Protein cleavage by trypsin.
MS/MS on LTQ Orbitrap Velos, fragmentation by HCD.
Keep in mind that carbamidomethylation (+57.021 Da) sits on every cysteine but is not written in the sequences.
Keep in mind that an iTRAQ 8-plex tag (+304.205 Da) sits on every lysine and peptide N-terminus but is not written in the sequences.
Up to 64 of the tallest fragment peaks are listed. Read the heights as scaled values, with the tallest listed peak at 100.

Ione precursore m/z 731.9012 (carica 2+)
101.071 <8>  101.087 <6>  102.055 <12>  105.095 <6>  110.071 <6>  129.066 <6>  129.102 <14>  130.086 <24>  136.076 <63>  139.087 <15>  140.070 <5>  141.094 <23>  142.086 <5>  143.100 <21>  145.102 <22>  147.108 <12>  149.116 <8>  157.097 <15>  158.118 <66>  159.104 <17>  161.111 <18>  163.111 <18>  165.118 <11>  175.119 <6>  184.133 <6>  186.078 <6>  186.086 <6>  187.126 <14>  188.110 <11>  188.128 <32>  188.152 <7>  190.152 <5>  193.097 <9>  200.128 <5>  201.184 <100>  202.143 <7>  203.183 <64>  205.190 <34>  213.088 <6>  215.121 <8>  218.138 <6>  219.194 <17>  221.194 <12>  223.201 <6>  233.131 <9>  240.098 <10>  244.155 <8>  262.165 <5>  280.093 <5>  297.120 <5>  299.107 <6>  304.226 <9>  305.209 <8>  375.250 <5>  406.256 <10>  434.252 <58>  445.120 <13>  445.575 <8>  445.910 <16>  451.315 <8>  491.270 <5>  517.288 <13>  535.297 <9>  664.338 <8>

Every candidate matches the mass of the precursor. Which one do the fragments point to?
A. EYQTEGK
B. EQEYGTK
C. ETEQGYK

It's C: ETEQGYK. Compare the matched b and y ions: 2 for A, 2 for B and 4 for C.

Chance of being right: 0.98
Fragment matches: imm. Q = 101.071, imm. E = 102.055, imm. Y = 136.076, intact tag = 305.209, a1 = 406.256, b1 = 434.252, y1 = 451.315, b2-H2O = 517.288, b2 = 535.297, b3 = 664.338